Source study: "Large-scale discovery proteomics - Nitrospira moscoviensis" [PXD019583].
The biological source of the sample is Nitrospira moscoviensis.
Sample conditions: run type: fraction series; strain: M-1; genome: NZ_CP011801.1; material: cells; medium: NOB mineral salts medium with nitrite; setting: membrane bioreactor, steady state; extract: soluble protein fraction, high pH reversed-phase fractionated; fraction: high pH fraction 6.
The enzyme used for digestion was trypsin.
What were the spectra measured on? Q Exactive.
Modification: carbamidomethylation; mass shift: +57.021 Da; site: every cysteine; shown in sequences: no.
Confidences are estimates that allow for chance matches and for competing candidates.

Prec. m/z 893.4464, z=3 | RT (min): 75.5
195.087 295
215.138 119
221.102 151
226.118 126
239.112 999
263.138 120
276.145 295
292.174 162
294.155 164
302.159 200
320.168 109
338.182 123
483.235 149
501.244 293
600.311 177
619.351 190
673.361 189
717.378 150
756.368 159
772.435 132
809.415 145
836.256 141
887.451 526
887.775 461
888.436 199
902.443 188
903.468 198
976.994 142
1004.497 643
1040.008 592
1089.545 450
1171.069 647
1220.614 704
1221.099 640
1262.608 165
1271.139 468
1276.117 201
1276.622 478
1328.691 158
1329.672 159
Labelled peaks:
b2	239.112
y23 2+	1220.614
y22 2+	1171.069
y19 2+	1004.497
y20 2+	1040.008
precursor-H2O 3+	887.451
y24 2+	1271.139
precursor-NH3 3+	887.775
y21 2+	1089.545
b4	501.244
y12 2+	673.361
y17 2+	902.443
b5	600.311
y24-NH3 2+	1262.608
y12-NH3	1328.691
b2-H2O	221.102
b4-H2O	483.235
y15 2+	809.415
int. PAG	226.118
b3	338.182
int. VY	263.138
b3-H2O	320.168
Call: HTVYVAGFGEQGSPAGFSALEELRR
Reliability: 90%
Modifications: none; Calculated mass: 2677.3249 Da; Error: -2.8 ppm; Matched intensity: 65%; Backbone bonds with an ion: 9 of 24; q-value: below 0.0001; Protein match: Histidine--tRNA ligase (hisS, A0A0K2GJW2); Organism: Nitrospira moscoviensis; Residues whose order the peaks leave open: G7-F8, G9-E10, Q11-S13, P14-R25